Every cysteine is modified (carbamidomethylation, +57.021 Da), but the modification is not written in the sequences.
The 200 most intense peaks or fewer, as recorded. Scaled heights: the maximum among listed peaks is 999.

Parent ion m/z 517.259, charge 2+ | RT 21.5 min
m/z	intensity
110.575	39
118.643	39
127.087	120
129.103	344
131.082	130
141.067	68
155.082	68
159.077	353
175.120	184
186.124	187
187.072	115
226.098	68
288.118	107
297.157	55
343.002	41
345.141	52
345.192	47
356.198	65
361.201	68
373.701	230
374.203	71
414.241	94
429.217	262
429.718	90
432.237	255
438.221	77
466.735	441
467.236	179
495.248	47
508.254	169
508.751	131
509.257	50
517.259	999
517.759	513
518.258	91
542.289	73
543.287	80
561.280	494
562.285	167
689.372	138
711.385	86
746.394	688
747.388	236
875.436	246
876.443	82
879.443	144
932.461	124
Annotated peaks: 175.120 (y1), 361.201 (y2), 432.237 (y3), 561.280 (y4), 689.372 (y5), 345.192 (y5++), 746.394 (y6), 373.701 (y6++), 875.436 (y7), 438.221 (y7++), 932.461 (y8), 466.735 (y8++), 159.077 (b2), 288.118 (b3), 345.141 (b4), 429.217 (y7-H2O++), 141.067 (b2-H2O), 131.082 (a2), 508.254 (p-H2O++), 517.259 (p++), 186.124 (internal GK), 187.072 (internal GE), 374.203 (y6++ M+1), 429.718 (y7-H2O++ M+1), 467.236 (y8++ M+1), 508.751 (p-H2O++ M+1), 509.257 (p-H2O++ M+2), 517.759 (p++ M+1), 518.258 (p++ M+2), 562.285 (y4 M+1), 876.443 (y7 M+1)
Match: TGEGKEAWR (confidence 0.99)
Molecular formula: C44H68N14O15
Monoisotopic mass: 1032.4989 Da
Share of listed intensity explained: 81%
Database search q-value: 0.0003
Residues whose order the peaks leave open: none

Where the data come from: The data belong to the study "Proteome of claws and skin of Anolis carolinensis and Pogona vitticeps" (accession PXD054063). The study covers Anolis carolinensis and Pogona vitticeps. The study tests whether genes linked to claws (hair keratin homologs and epidermal differentiation complex genes EDYM1 and EDCCs) are expressed as proteins in lizard claws. Claws or claw-bearing toes and skin of the green anole and bearded dragon were compared by shotgun proteomics. Sample conditions: material: back skin. The digest was prepared with trypsin. These are HCD spectra acquired on Orbitrap Exploris 480.